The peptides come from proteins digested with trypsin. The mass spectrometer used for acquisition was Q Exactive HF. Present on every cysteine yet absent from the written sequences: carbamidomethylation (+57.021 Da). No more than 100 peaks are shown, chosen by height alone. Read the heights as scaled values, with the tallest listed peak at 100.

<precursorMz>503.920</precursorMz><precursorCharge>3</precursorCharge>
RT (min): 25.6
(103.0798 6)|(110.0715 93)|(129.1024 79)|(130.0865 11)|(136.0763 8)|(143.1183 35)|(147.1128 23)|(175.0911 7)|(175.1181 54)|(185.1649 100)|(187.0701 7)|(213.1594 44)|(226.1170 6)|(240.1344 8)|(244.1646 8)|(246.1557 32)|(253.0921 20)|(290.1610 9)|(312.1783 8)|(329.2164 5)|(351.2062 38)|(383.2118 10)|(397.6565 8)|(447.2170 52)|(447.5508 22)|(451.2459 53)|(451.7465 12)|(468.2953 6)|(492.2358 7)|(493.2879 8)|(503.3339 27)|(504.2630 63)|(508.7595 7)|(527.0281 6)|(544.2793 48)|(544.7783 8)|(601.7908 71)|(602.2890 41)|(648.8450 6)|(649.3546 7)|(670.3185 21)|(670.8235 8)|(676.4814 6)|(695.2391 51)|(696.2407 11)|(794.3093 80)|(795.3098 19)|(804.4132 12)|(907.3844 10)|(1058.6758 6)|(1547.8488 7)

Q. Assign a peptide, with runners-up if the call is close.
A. GIHDADAEARVEAR
Posterior probability: 0.99
Other contenders: none

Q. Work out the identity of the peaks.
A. imm(H) 110.0715; a_2 143.1183; y_1 175.1181; int DA 187.0701; y_2 246.1557; int HD 253.0921; b_3-H2O 290.1610; y_6++ 351.2062; y_12+++ 447.2170; y_12+++ isotope 447.5508; y_8++ 451.2459; y_8++ isotope 451.7465; y_9++ 508.7595; y_10++ 544.2793; y_10++ isotope 544.7783; y_11++ 601.7908; y_11++ isotope 602.2890; y_12++ 670.3185; y_12++ isotope 670.8235